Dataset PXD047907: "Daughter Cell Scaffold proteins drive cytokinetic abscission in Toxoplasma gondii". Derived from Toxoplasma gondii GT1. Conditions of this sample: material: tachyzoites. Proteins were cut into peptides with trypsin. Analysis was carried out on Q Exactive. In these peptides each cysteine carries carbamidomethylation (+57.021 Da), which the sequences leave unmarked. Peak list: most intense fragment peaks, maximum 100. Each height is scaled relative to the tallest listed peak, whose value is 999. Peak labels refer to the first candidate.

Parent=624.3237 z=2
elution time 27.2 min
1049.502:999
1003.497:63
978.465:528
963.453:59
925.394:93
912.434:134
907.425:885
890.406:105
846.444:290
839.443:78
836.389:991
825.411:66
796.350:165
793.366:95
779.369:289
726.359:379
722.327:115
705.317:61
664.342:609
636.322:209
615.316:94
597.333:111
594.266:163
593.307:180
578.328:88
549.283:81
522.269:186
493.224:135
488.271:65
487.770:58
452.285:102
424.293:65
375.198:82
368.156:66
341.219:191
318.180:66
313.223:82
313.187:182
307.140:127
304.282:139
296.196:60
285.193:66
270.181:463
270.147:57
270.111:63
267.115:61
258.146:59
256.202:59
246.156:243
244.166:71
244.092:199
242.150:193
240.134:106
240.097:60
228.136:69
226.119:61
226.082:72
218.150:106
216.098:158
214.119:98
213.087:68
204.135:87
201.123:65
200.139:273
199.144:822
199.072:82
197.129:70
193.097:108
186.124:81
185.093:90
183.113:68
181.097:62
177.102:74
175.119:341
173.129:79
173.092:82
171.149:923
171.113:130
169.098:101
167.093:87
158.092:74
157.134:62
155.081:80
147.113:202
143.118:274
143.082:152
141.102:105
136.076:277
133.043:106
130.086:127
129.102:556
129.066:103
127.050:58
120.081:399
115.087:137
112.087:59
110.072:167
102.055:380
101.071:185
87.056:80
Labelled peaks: 175.119 -> y1 | 246.156 -> y2 | 375.198 -> y3 | 522.269 -> y4 | 593.307 -> y5 | 664.342 -> y6 | 779.369 -> y7 | 836.389 -> y8 | 907.425 -> y9 | 978.465 -> y10 | 1049.502 -> y11 | 199.144 -> b2 | 270.181 -> b3 | 341.219 -> b4 | 158.092 -> y1-NH3 | 890.406 -> y9-NH3 | 171.149 -> a2 | 313.223 -> a4 | 615.316 -> p-H2O++ | 101.071 -> AG-CO internal | 115.087 -> AA-CO internal | 129.066 -> AG internal | 143.082 -> AA internal | 143.118 -> VA-CO internal | 171.113 -> VA internal | 214.119 -> AAA internal | 242.150 -> VAA internal | 244.092 -> AGD internal | 313.187 -> VAAA internal | 102.055 -> Imm-E | 112.087 -> Imm-R-NH3 | 120.081 -> Imm-F
First choice: VVAAAGDAAFEAR - near certain
Molecular formula: C54H86N16O18
Backbone bonds with an ion: 11 of 12
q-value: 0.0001
Source protein: Alanine--tRNA ligase (TGGT1_219540, S7WHV1)
Protein positions: 1070-1082
Protein's organism: Toxoplasma gondii
Precursor neutral mass: 1246.633 Da
Stretches of unproven order: none